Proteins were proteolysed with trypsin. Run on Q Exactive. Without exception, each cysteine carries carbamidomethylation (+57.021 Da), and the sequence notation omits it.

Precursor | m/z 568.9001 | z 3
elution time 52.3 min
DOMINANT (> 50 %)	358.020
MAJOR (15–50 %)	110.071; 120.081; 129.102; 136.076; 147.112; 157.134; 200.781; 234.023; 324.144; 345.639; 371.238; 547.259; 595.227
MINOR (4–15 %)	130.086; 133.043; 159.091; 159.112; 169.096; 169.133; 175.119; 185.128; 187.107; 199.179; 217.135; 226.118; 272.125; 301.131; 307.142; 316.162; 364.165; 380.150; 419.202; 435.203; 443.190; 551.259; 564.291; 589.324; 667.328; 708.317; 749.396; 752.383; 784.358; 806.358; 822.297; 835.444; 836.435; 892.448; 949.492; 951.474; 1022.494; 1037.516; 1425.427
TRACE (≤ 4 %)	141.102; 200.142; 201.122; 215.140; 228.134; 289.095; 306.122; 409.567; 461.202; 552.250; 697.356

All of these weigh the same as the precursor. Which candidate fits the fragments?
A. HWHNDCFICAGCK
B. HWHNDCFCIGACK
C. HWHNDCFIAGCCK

Choice A (HWHNDCFICAGCK).

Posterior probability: 0.99
Annotated peaks:
147.112: y1 +K
307.142: y2 +C
364.165: y3 +G
435.203: y4 +A
595.227: y5 +C
708.317: y6 +I
324.144: b2 +HW
461.202: b3 +H
345.639: b5^2+ +ND
129.102: y1-H2O
130.086: y1-NH3
443.190: b3-H2O
289.095: int(CAG)
110.071: immonium H
120.081: immonium F
133.043: immonium C(cam)
159.091: immonium W